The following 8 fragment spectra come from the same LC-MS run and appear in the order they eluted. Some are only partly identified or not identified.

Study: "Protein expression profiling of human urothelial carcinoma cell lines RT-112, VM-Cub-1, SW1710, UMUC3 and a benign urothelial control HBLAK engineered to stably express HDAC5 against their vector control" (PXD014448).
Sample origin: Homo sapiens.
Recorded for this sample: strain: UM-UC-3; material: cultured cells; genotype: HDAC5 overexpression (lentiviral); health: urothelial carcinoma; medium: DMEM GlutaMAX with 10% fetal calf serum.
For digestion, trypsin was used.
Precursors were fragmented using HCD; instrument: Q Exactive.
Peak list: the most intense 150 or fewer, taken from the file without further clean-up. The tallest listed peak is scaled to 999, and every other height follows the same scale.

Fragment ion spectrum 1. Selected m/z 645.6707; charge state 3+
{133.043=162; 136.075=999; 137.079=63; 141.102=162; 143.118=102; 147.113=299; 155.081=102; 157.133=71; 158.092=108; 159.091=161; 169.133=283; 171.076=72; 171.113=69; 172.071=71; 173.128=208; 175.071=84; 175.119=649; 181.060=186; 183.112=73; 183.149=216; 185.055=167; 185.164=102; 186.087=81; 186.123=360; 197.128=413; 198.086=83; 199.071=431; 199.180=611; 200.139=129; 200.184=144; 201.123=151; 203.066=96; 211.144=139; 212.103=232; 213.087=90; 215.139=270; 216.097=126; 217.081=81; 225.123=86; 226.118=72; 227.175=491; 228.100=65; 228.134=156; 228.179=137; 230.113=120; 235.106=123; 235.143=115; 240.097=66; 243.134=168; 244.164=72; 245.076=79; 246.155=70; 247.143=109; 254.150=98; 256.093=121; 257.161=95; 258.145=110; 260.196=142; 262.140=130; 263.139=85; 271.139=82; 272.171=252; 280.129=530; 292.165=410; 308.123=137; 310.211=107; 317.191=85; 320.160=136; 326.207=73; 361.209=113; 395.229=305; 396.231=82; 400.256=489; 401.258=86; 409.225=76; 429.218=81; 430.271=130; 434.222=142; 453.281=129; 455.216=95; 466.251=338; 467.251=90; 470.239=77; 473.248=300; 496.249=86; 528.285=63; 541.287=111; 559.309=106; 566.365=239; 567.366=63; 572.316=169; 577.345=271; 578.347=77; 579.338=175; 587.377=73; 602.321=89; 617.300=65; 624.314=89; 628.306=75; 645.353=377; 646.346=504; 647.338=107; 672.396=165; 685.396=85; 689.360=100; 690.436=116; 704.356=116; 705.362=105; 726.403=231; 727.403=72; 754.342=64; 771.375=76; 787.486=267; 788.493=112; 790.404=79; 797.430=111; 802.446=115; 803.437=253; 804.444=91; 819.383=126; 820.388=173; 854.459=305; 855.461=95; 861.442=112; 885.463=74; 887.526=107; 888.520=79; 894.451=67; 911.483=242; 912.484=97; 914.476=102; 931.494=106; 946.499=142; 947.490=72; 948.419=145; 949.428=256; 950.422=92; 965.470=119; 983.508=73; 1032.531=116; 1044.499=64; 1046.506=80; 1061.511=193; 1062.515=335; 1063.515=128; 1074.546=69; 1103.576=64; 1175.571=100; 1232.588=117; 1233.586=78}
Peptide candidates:
#1 [Carbamidomethyl]-KVVYENAYGQFIGPHR	40%
#2 K[Carbamidomethyl]VVYENAYGQFIGPHR	25%
The doubt is over which residue is modified.
Peak assignments, taking the likeliest candidate: 136.075: immonium Y | 137.079: immonium Y iso1 | 158.092: y1-NH3 | 175.119: y1 | 186.123: b1 | 409.225: y3 | 466.251: y4 | 467.251: y4 iso1 | 579.338: y5 | 726.403: y6 | 727.403: y6 iso1 | 790.404: b6 | 854.459: y7 | 855.461: y7 iso1 | 861.442: b7 | 894.451: y8-NH3 | 911.483: y8 | 912.484: y8 iso1 | 1074.546: y9

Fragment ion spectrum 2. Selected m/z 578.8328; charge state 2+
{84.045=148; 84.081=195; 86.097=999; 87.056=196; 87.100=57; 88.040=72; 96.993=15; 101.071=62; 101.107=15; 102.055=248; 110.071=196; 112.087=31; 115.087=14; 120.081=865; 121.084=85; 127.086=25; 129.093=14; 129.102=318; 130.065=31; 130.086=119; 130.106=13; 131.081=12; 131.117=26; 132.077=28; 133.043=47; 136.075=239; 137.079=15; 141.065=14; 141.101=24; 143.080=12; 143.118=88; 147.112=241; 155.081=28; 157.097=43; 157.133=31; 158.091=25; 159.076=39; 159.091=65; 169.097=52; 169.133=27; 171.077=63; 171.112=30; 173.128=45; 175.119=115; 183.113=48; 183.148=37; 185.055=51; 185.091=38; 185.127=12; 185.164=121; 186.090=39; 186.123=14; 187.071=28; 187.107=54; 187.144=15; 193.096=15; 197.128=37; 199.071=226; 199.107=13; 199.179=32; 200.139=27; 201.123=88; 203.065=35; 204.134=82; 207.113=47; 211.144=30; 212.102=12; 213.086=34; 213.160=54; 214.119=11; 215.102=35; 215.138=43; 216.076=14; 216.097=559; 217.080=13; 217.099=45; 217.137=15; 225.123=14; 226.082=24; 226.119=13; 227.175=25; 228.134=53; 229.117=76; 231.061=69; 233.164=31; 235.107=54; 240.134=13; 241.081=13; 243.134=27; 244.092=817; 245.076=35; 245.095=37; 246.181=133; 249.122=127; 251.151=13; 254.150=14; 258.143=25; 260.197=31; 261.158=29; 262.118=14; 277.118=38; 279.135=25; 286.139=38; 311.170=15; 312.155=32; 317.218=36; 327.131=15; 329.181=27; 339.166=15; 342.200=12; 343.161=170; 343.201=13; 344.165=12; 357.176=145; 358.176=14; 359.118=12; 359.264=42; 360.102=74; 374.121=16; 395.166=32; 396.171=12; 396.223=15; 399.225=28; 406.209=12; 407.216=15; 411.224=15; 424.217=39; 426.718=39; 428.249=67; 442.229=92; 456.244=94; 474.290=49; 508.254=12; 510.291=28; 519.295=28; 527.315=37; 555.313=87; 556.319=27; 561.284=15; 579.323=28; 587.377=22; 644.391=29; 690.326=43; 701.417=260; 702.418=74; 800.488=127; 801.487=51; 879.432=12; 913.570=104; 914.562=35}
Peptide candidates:
#1 [Carbamidomethyl]-GELVGGLDIVK	70%
Peak assignments: 84.045: immonium E-H2O | 84.081: immonium K-NH3 | 86.097: immonium L/I | 87.056: a1 | 87.100: immonium L/I iso1 | 88.040: immonium D | 101.107: immonium K | 102.055: immonium E | 129.102: y1-H2O | 130.086: y1-NH3 | 130.106: y1-H2O iso1 | 143.118: internal GL-CO | 147.112: y1 | 157.097: internal VG | 171.112: internal GL | 185.164: internal LV-CO | 201.123: internal LD-CO | 213.160: internal LV | 214.119: internal VGG | 215.138: internal EL-CO | 216.097: a2 | 217.099: a2 iso1 | 225.123: internal EL-H2O | 226.082: b2-H2O | 228.134: internal GGL | 229.117: internal LD | 243.134: internal EL | 244.092: b2 | 245.095: b2 iso1 | 246.181: y2 | 286.139: internal GLD | 329.181: a3 | 339.166: b3-H2O | 342.200: internal ELV | 343.161: internal GGLD | 344.165: internal GGLD iso1 | 357.176: b3 | 358.176: b3 iso1 | 359.264: y3 | 399.225: internal ELVG | 428.249: a4 | 456.244: b4 | 474.290: y4 | 587.377: y5 | 644.391: y6 | 701.417: y7 | 702.418: y7 iso1 | 800.488: y8 | 801.487: y8 iso1 | 913.570: y9

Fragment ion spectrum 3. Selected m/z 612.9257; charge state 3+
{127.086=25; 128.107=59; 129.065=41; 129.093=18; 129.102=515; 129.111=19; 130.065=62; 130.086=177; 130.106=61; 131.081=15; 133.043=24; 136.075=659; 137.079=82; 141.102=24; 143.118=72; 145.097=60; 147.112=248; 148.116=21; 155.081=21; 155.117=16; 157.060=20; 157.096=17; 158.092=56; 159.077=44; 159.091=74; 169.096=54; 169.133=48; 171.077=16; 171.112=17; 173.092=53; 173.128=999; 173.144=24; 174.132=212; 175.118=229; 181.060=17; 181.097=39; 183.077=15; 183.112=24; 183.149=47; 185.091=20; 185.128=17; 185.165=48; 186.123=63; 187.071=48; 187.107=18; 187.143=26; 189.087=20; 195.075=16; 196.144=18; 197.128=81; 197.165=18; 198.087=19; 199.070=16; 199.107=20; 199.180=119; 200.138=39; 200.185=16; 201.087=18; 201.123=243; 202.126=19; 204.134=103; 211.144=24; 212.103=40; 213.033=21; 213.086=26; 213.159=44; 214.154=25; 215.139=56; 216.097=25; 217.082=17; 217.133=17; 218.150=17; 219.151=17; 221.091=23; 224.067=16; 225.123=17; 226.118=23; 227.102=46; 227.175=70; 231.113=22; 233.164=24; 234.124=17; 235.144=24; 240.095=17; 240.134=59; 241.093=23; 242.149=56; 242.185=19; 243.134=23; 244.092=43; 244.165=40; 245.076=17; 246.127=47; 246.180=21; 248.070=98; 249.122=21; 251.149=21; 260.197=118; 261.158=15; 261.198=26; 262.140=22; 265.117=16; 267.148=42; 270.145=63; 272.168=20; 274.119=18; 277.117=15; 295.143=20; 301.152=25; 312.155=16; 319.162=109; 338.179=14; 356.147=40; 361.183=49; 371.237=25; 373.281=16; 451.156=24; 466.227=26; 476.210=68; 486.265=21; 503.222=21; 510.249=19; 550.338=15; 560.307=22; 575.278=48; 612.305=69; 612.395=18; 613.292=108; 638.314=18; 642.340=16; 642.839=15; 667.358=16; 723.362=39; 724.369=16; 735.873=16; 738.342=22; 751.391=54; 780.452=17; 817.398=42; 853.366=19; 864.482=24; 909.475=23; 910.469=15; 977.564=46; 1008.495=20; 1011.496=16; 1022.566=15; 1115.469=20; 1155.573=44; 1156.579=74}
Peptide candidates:
#1 TDPEEFTYDYVDADR selected as M+1	75%
Peak assignments: 136.075: immonium Y | 137.079: immonium Y iso1 | 158.092: y1-NH3 | 175.118: y1 | 181.097: y3^2 | 189.087: a2 | 199.070: b2-H2O | 217.082: b2 | 361.183: y3 | 476.210: y4 | 575.278: y5 | 738.342: y6 | 853.366: y7

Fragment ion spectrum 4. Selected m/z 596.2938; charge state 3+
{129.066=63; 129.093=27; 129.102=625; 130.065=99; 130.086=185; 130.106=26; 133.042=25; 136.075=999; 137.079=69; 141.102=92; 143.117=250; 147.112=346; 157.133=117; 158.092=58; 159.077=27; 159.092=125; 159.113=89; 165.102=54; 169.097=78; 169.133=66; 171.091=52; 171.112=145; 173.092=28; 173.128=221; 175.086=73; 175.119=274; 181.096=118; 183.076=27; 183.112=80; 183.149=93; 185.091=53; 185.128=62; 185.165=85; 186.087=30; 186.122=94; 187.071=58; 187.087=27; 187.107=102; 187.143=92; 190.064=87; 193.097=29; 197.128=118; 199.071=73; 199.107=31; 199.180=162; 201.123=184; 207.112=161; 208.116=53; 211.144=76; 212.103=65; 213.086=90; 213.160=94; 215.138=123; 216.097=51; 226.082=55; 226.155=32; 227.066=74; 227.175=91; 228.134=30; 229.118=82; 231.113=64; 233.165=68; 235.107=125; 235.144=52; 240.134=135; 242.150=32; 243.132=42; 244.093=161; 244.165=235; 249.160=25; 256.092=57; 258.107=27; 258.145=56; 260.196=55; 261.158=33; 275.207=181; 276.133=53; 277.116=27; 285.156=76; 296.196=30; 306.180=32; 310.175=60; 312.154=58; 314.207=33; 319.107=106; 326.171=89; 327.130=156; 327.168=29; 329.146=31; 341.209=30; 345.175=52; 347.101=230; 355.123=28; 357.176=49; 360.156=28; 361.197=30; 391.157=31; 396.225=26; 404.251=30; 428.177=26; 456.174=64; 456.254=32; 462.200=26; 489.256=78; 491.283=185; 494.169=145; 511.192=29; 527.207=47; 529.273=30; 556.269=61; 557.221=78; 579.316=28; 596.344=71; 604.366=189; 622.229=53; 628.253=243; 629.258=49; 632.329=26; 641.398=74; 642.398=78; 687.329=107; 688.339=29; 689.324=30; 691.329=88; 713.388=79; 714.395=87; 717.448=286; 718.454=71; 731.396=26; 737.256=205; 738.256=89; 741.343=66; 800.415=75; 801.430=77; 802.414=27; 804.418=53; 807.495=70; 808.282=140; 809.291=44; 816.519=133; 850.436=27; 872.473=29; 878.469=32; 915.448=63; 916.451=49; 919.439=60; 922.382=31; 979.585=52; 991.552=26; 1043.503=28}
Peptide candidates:
#1 [Carbamidomethyl]-C[Carbamidomethyl]EFQDAYVLLSEKK	75%
Peak assignments: 129.102: y1-H2O | 130.086: y1-NH3 | 130.106: y1-H2O iso1 | 133.042: immonium C(cam) | 136.075: immonium Y | 137.079: immonium Y iso1 | 147.112: y1 | 190.064: a1 | 275.207: y2 | 296.196: internal LLS-H2O | 314.207: internal LLS | 319.107: a2 | 327.168: internal SEK-H2O | 345.175: internal SEK | 347.101: b2 | 404.251: y3 | 462.200: internal FQDA | 491.283: y4 | 494.169: b3 | 604.366: y5 | 622.229: b4 | 717.448: y6 | 718.454: y6 iso1 | 737.256: b5 | 738.256: b5 iso1 | 816.519: y7 | 979.585: y8

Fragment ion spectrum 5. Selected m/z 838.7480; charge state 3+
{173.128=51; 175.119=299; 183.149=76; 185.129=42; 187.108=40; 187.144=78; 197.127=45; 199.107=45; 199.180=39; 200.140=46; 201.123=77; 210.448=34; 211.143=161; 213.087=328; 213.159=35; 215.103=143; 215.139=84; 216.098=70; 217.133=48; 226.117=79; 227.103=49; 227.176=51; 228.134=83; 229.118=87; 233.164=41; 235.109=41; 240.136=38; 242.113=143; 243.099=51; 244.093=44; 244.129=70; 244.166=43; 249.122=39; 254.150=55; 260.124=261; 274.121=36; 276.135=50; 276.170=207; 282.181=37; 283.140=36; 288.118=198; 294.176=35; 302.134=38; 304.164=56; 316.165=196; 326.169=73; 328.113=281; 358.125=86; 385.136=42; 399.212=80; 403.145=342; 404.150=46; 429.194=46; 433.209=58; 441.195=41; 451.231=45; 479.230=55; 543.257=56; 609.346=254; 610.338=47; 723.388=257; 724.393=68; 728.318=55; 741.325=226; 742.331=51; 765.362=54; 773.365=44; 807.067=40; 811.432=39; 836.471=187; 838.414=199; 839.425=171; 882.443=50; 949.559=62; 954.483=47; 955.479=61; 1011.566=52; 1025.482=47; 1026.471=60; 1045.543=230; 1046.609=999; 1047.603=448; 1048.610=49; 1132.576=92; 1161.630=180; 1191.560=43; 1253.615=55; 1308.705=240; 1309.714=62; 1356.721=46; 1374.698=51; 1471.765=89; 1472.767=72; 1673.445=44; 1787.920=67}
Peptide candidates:
#1 [Carbamidomethyl]-TEDPDLPAFYFDPLINPISHR	65%
Peak assignments: 173.128: internal IS-CO | 175.119: y1 | 183.149: internal LP-CO | 199.180: internal LI-CO | 200.140: internal IN-CO | 201.123: internal IS | 211.143: internal LP | 213.087: internal DP | 227.176: internal LI | 228.134: internal IN | 229.118: internal DL | 260.124: a2 | 282.181: internal LPA | 288.118: b2 | 316.165: internal PAF | 326.169: internal PDL | 328.113: internal DPD | 385.136: b3-H2O | 399.212: y3 | 403.145: b3 | 404.150: b3 iso1 | 441.195: internal DPDL | 479.230: internal PAFY | 609.346: y5 | 723.388: y6 | 724.393: y6 iso1 | 741.325: internal PAFYFD | 742.331: internal PAFYFD iso1 | 836.471: y7 | 949.559: y8 | 1046.609: y9 | 1047.603: y9 iso1 | 1048.610: y9 iso2 | 1161.630: y10 | 1308.705: y11 | 1309.714: y11 iso1 | 1471.765: y12 | 1472.767: y12 iso1

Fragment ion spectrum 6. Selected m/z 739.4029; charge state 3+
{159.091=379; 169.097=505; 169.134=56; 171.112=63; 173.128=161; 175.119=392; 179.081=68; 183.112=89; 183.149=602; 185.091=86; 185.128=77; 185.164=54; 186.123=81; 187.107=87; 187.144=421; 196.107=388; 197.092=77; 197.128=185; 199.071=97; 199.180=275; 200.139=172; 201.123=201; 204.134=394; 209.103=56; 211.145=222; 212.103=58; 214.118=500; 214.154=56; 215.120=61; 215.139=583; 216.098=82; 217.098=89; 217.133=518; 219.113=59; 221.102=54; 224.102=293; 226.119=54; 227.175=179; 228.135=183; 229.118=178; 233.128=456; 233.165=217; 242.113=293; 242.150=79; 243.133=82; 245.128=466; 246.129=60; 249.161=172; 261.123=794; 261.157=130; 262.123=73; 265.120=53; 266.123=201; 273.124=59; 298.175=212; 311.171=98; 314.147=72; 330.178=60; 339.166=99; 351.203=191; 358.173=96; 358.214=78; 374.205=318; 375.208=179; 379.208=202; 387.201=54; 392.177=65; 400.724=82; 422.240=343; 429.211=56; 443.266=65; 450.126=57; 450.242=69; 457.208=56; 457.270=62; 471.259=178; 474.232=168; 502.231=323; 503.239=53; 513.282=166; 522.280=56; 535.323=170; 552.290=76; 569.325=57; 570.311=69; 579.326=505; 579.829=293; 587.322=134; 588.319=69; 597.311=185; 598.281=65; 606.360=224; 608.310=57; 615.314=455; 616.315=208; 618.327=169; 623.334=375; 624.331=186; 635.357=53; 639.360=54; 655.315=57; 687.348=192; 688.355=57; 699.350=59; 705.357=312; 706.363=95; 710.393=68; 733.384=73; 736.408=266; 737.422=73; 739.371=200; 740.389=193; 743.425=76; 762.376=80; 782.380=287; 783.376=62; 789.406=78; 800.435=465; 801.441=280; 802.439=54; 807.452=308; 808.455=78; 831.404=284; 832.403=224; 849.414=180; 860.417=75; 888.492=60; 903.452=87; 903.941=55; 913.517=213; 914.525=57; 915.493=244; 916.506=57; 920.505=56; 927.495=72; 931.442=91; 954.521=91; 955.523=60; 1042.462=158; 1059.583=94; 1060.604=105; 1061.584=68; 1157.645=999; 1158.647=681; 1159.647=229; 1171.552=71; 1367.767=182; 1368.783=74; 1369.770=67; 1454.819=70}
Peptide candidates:
#1 [Carbamidomethyl]-SPPYIFSPIPFLGHAIAFGK	70%
Peak assignments: 186.123: y2-H2O | 187.107: y2-NH3 | 204.134: y2 | 214.118: a2 | 215.120: a2 iso1 | 224.102: b2-H2O | 242.113: b2 | 266.123: internal GHA | 298.175: internal SPI | 311.171: a3 | 339.166: b3 | 351.203: y3 | 358.173: internal PPY | 358.214: internal IPF | 374.205: internal PYI | 375.208: internal PYI iso1 | 379.208: internal LGHA | 400.724: y8^2 | 422.240: y4 | 457.270: y9^2 | 471.259: internal PPYI | 474.232: a4 | 502.231: b4 | 503.239: b4 iso1 | 535.323: y5 | 552.290: internal PFLGH | 579.326: y11^2 | 579.829: y11^2 iso1 | 587.322: a5 | 597.311: b5-H2O | 606.360: y6 | 608.310: internal PYIFS | 615.314: b5 | 616.315: b5 iso1 | 618.327: internal PPYIF | 623.334: internal PFLGHA | 705.357: internal PPYIFS | 706.363: internal PPYIFS iso1 | 743.425: y7 | 762.376: b6 | 800.435: y8 | 801.441: y8 iso1 | 802.439: y8 iso2 | 831.404: b7-H2O | 832.403: b7-H2O iso1 | 849.414: b7 | 913.517: y9 | 914.525: y9 iso1 | 1060.604: y10 | 1157.645: y11 | 1158.647: y11 iso1 | 1159.647: y11 iso2 | 1367.767: y13 | 1454.819: y14

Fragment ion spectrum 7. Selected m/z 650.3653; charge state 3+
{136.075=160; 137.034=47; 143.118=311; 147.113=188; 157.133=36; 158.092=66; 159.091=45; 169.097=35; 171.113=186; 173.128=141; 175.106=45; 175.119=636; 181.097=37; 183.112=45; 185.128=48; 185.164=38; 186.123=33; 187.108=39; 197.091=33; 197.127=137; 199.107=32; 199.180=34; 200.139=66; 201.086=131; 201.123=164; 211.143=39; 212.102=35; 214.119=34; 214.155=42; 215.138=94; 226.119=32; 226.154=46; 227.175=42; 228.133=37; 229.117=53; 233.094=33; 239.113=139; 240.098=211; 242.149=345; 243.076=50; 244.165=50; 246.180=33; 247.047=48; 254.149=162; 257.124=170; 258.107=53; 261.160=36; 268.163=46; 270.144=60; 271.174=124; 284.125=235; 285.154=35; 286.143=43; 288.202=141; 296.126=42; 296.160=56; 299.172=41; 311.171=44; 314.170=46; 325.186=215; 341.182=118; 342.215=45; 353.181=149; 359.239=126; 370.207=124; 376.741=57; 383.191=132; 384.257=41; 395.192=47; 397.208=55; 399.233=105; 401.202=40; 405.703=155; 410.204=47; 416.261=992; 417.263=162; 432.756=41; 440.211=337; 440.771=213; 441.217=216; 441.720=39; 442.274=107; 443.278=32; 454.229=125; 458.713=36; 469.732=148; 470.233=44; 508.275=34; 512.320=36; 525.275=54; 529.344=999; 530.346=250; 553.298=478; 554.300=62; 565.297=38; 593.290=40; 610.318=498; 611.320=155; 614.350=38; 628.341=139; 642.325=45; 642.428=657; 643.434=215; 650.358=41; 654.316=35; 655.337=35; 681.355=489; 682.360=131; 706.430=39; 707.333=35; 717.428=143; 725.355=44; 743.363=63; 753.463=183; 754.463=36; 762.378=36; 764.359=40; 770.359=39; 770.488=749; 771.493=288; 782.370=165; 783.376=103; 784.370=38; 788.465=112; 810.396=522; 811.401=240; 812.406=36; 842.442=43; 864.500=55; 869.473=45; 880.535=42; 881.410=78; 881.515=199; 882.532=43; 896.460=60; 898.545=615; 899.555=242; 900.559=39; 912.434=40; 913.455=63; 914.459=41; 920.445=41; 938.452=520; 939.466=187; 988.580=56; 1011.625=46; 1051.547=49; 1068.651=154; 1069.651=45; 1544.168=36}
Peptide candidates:
#1 [Carbamidomethyl]-VPADLGAEAGLQQLLGALR	70%
Peak assignments: 143.118: internal LG-CO | 157.133: internal AL-CO | 158.092: y1-NH3 | 169.097: internal PA | 171.113: internal LG | 175.119: y1 | 185.128: internal AL | 199.180: internal LL-CO | 201.086: internal AE | 201.123: internal DL-CO | 214.155: internal LQ-CO | 226.154: a2 | 227.175: internal LL | 229.117: internal DL | 240.098: internal GAE-H2O | 242.149: internal LQ | 254.149: b2 | 257.124: internal QQ | 258.107: internal GAE | 271.174: y2-NH3 | 284.125: internal PAD | 288.202: y2 | 299.172: internal GLQ | 325.186: b3 | 342.215: y3-NH3 | 359.239: y3 | 370.207: internal LQQ | 397.208: internal PADL | 399.233: y4-NH3 | 416.261: y4 | 417.263: y4 iso1 | 440.211: b4 | 454.229: internal PADLG | 512.320: y5-NH3 | 529.344: y5 | 530.346: y5 iso1 | 553.298: b5 | 554.300: b5 iso1 | 610.318: b6 | 611.320: b6 iso1 | 642.428: y6 | 643.434: y6 iso1 | 681.355: b7 | 682.360: b7 iso1 | 753.463: y7-NH3 | 754.463: y7-NH3 iso1 | 770.488: y7 | 771.493: y7 iso1 | 810.396: b8 | 811.401: b8 iso1 | 812.406: b8 iso2 | 881.515: y8-NH3 | 898.545: y8 | 899.555: y8 iso1 | 900.559: y8 iso2 | 920.445: b10-H2O | 938.452: b10 | 1011.625: y9 | 1051.547: b11 | 1068.651: y10 | 1069.651: y10 iso1

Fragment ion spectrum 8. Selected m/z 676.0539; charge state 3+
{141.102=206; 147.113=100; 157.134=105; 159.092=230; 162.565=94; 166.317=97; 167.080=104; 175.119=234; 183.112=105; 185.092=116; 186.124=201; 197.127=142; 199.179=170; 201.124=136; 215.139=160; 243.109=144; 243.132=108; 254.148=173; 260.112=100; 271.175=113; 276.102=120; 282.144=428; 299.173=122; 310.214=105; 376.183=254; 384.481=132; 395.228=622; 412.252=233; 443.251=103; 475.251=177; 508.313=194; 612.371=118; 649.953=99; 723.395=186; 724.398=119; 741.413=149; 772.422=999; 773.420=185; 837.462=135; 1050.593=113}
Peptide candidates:
#1 [Carbamidomethyl]-QIIISEIISSLPSIVNDK	40%
Peak assignments: 147.113: y1 | 167.080: internal PS-H2O | 183.112: internal IS-H2O | 185.092: internal PS | 201.124: internal IS | 215.139: internal EI-CO | 243.132: internal EI | 271.175: a2 | 282.144: b2-NH3 | 299.173: b2 | 376.183: y3 | 395.228: b3-NH3 | 412.252: b3 | 443.251: y8^2 | 475.251: y4 | 508.313: b4-NH3 | 612.371: b5 | 723.395: b6-H2O | 724.398: b6-H2O iso1 | 741.413: b6 | 772.422: y7 | 773.420: y7 iso1 | 837.462: b7-NH3